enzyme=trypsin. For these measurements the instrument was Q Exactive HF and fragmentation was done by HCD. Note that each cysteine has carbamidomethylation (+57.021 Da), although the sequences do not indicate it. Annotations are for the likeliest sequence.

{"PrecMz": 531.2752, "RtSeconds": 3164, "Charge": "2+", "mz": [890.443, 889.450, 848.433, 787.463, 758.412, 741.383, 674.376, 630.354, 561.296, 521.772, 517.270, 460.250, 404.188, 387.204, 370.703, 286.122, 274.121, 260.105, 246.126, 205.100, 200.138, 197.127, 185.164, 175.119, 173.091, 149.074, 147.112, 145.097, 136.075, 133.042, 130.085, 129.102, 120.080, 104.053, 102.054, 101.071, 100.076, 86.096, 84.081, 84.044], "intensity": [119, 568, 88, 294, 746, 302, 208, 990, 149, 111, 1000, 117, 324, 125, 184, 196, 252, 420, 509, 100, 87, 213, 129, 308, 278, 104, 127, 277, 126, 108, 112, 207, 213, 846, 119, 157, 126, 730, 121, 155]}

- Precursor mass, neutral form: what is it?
  A neutral mass of 1060.536 Da follows from (m/z − 1.00728) × 2.

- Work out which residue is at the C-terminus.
  Arginine [R].

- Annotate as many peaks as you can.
  517.27 [y4], 630.35 [y5], 104.05 [imm M], 758.41 [y6], 86.10 [imm L/I], 889.45 [y7], 260.11 [internal MQ], 404.19 [y3], 175.12 [y1], 741.38 [y6-NH3], 173.09 [b2], 145.10 [a2], 286.12 [b3-H2O], 370.70 [y6-H2O²⁺], 101.07 [imm Q], 84.04 [imm Q-NH3]

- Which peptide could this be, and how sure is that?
  1) ATMQILNDR (high)

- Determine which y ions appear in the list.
  y1, y3, y4, y5, y6 and y7.